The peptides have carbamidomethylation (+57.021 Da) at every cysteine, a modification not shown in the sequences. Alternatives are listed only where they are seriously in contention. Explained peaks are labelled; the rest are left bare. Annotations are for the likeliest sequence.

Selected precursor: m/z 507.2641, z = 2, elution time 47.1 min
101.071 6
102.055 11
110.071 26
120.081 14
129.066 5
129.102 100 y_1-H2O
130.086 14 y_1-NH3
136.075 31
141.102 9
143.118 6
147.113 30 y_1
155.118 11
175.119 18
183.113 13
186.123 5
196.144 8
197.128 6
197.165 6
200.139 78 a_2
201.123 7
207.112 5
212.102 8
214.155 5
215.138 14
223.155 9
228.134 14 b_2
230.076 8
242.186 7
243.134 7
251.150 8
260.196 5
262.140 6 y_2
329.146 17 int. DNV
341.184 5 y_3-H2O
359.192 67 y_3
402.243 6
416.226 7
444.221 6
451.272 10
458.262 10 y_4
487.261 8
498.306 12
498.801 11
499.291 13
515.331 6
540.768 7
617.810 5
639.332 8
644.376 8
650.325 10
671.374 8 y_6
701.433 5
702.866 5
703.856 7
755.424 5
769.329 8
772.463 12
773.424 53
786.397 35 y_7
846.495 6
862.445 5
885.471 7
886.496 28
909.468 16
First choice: NIDNVVPDK
Confidence: 99%
Not ruled out: none close
Bond coverage: 6 of 8
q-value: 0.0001
Order taken from the database: N1-I2, N4-V5

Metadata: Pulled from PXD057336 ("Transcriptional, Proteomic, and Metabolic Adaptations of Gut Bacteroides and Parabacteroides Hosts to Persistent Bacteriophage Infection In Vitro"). The protease used was trypsin. Tandem mass spectra were obtained on Orbitrap Exploris 480 by means of HCD fragmentation.